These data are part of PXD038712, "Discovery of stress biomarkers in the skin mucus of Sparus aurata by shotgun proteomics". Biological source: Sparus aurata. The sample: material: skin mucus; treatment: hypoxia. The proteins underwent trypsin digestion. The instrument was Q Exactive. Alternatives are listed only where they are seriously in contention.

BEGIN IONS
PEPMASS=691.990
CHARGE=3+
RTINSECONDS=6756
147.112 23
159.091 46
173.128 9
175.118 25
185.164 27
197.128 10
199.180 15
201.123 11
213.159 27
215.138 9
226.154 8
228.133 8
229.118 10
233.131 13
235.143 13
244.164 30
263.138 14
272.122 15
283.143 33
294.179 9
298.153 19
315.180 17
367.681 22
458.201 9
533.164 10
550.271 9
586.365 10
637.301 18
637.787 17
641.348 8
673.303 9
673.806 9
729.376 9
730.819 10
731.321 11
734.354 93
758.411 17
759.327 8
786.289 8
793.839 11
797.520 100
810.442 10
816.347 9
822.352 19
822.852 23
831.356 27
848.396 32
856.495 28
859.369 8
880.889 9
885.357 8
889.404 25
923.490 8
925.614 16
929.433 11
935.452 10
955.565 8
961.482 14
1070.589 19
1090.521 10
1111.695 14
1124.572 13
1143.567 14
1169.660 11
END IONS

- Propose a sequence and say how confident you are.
  FYSASDDVVELNPSNFNR (almost certain, 99%)

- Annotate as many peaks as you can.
  y1	175.118
y4	550.271
y5	637.301
y6	734.354
y6++	367.681
y7	848.396
y8	961.482
y9	1090.521
b7	786.289
b8	885.357
a2	283.143

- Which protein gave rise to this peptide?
  Protein disulfide-isomerase A6 (PDIA6, A0A671WDS1), residues 23 to 40.

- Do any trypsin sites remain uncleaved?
  No, none.

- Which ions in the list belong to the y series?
  y1, y4, y5, y6, y7, y8 and y9.